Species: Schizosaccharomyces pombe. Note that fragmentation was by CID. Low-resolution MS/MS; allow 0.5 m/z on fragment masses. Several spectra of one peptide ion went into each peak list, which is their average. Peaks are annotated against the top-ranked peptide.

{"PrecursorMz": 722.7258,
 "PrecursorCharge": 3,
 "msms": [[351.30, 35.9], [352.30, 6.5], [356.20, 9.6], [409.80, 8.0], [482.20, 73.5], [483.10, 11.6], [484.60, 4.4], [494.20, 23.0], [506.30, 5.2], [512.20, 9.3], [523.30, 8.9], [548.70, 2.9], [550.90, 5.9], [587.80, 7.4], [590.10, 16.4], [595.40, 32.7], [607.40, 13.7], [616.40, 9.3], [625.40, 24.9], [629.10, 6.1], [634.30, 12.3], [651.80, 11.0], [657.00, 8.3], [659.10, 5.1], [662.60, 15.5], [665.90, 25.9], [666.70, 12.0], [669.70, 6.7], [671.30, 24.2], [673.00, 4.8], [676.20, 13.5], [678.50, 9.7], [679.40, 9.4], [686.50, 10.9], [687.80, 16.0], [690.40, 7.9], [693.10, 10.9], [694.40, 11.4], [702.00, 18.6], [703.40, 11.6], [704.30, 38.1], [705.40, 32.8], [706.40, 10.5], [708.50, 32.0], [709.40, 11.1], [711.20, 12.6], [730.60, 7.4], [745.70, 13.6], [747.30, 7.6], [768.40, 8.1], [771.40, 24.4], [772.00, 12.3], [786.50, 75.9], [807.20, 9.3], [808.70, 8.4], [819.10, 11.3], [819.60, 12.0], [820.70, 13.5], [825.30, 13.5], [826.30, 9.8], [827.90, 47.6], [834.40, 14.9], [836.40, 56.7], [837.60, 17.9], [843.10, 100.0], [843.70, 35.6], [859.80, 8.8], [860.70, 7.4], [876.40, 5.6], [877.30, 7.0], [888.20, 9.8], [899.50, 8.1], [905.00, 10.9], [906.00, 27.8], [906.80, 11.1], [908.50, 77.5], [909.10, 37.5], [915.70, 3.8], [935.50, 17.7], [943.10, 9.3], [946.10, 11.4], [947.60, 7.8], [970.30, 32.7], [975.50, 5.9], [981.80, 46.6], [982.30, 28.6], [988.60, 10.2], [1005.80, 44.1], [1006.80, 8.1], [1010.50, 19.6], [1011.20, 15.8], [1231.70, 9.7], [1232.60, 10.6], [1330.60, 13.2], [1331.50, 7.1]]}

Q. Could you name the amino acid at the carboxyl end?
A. Lysine, i.e. K.

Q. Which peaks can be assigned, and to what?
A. y3 +FGK (351.30); y4 +M (482.20); y5 +L (595.40); y6 +L (708.50); y7 +Q (836.40); y8 +V (935.50); y10++ +DQ (590.10); y11++ +Y (671.30); y13++ +SI (771.40); y14++ +L (827.90); y16++ +GV (906.00); y18++ +GA (970.30); y19++ +A (1005.80); b5 (356.20); b8 +GVL (625.40); b11 +SIY (988.60); b13 +DQ (1231.70); b13++ (616.40); b14++ +V (665.90); b16++ +QL (786.50); b17++ +L (843.10); b18++ +M (908.50); b19++ +F (981.80); b20++ +G (1010.50); y6-H2O (690.40); b9-H2O (694.40); b14-H2O++ (657.00); b18-H2O++ (899.50); b8-H2O or b13-H2O++ (607.40); y3 isotope (352.30); y4 isotope (483.10); y6 isotope (709.40); y7 isotope (837.60)

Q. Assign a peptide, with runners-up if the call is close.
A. GVAGAGVLSIYDQVQLLMFGK
Confidence: 99%
Other possibilities: none

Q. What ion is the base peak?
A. For m/z 843.10, the assignment is b17++: the first 17 residues (GVAGAGVLSIYDQVQLL), charge 2+.

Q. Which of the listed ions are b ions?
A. b5, b8, b11, b13, b14, b16, b17, b18, b19 and b20.

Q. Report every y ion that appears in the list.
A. y3, y4, y5, y6, y7, y8, y10, y11, y13, y14, y16, y18 and y19.